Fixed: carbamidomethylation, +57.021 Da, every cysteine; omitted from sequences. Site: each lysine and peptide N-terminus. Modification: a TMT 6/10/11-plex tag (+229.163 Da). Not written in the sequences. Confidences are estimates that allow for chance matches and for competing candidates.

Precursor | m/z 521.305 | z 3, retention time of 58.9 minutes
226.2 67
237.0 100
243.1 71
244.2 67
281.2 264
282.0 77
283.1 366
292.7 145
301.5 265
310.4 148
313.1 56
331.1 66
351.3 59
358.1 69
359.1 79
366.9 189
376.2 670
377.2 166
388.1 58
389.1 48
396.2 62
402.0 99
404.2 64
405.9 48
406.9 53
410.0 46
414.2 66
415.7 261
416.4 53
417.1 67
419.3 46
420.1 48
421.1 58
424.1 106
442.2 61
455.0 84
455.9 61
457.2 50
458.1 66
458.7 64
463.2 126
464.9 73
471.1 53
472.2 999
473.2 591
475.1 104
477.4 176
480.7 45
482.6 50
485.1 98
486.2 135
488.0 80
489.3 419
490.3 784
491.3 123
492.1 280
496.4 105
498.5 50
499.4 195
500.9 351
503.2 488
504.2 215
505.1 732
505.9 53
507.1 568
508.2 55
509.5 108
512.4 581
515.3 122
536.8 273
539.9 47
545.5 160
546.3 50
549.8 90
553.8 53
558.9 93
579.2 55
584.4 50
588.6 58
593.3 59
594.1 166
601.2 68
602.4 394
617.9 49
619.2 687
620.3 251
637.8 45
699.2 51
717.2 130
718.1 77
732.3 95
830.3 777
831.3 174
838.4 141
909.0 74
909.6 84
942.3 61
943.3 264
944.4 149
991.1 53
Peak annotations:
m/z 376.2: y1 +K
m/z 490.3: y2 +N
m/z 619.2: y3 +E
m/z 310.4: y3++
m/z 732.3: y4 +I
m/z 366.9: y4++
m/z 480.7: y6++ +DL
m/z 442.2: b2 +IV
m/z 602.4: b3 +C
m/z 717.2: b4 +D
m/z 830.3: b5 +L
m/z 415.7: b5++
m/z 943.3: b6 +I
m/z 536.8: b7++ +E
m/z 594.1: b8++ +N
m/z 463.2: b6-H2O++
m/z 472.2: b6++ or y2-H2O
m/z 515.3: parent-H2O+++
m/z 377.2: y1 iso1
m/z 491.3: y2 iso1
m/z 620.3: y3 iso1
m/z 718.1: b4 iso1
m/z 831.3: b5 iso1
m/z 944.4: b6 iso1
Rank 1: IVCDLIENK
Match confidence: 0.90
Competing matches: EIEMLNNLK (0.05)
The evidence is split between these peptides.
Modified residues: only the fixed ones
Elemental formula: C63[13C]8H122N14[15N]2O20S
Theoretical neutral mass: 1560.8951 Da
Cleavages seen: 7 of 8

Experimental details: The sample is from Homo sapiens. Recorded for this sample: material: cells (streptavidin-enriched proximity-labeled proteins); genotype: doxycycline-inducible AT1R-APEX overexpression; extract: biotin-streptavidin enrichment; method: TMT multiplexed labeling, Orbitrap. Proteolytic enzyme: trypsin. Fragmentation by CID. Fragment m/z values are accurate only to about 0.5.